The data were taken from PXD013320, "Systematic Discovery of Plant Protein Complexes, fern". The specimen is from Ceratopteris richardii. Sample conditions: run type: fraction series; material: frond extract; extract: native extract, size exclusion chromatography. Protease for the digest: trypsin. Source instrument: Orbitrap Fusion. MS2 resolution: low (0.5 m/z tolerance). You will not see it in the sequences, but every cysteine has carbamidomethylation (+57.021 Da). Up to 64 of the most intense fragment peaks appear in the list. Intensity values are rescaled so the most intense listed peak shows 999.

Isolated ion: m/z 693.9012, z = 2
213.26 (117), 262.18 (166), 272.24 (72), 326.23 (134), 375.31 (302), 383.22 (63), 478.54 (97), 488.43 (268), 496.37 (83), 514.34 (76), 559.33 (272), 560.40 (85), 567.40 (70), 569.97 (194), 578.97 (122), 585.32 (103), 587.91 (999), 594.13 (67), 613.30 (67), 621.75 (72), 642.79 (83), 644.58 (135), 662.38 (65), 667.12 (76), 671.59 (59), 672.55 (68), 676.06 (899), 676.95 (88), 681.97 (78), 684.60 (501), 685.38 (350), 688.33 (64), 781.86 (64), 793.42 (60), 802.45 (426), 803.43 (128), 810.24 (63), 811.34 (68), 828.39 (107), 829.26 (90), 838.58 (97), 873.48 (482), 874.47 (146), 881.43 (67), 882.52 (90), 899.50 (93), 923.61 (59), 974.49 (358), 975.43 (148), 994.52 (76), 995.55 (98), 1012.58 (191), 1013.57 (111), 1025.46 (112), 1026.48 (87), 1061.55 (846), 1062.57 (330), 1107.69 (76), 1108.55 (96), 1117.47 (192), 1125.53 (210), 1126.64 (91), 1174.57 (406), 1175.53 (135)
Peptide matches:
  VLLSTANEALLSR, probability 0.99
Error: +0.0 ppm
Intensity explained: 72%
Bonds covered: 11 of 12
Source protein: isoleucine--tRNA ligase (KP509_08G016200, A0A8T2U644)
Location: 919-931
Order taken from the database: S12-R13
Annotation:
262.18 → y2
375.31 → y3
488.43 → y4
559.33 → y5
688.33 → y6
802.45 → y7
873.48 → y8
974.49 → y9
1061.55 → y10
1174.57 → y11
587.91 → y11^2
644.58 → y12^2
213.26 → b2
326.23 → b3
514.34 → b5
585.32 → b6
828.39 → b8
899.50 → b9
1012.58 → b10
1125.53 → b11
578.97 → y11-18^2
496.37 → b5-18
567.40 → b6-18
811.34 → b8-17
881.43 → b9-18
882.52 → b9-17
994.52 → b10-18
995.55 → b10-17
1107.69 → b11-18
1108.55 → b11-17
684.60 → precursor-18^2
560.40 → y5 M+1
803.43 → y7 M+1
874.47 → y8 M+1
975.43 → y9 M+1
1013.57 → b10 M+1
1062.57 → y10 M+1
1126.64 → b11 M+1
1175.53 → y11 M+1